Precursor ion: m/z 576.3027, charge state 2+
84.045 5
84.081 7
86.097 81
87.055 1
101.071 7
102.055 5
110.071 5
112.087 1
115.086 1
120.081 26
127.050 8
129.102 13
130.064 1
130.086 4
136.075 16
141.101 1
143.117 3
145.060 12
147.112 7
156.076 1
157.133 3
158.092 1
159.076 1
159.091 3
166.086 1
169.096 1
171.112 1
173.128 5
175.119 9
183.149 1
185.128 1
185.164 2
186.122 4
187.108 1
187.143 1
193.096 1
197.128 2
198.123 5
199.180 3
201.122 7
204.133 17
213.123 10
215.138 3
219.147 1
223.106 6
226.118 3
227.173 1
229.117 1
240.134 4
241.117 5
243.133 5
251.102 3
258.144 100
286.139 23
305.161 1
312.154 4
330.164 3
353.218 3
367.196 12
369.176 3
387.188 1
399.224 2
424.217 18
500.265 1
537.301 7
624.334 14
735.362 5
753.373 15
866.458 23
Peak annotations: y1 147.112, y2 204.133, y3 367.196, y4 424.217, y5 537.301, y6 624.334, y7 753.373, y8 866.458, b2 286.139, b3 399.224, y1-H2O 129.102, y1-NH3 130.086, y2-H2O 186.122, y2-NH3 187.108, y7-H2O 735.362, a1 145.060, a2 258.144, internal LG-CO 143.117, internal LG 171.112, internal SL-CO 173.128, internal LL-CO 199.180, internal SL 201.122, internal LE-CO 215.138, internal LL 227.173, internal LE 243.133, internal LES-H2O 312.154, internal LES 330.164, internal ESLG 387.188, Imm-E-H2O 84.045, Imm-K-NH3 84.081, Imm-L/I 86.097, Imm-E 102.055, Imm-Y 136.075
What it could be:
* (cam)-DLLESLGYGK: 55%
* D(cam)LLESLGYGK: 15%
The fragments leave the site open.
Measured neutral mass: 1150.591 Da

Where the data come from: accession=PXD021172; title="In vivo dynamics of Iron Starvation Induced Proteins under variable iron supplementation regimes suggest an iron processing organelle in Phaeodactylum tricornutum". The sample material stems from Phaeodactylum tricornutum. The sample: material: cells. Digested with trypsin. The measurements were made on Q Exactive Plus.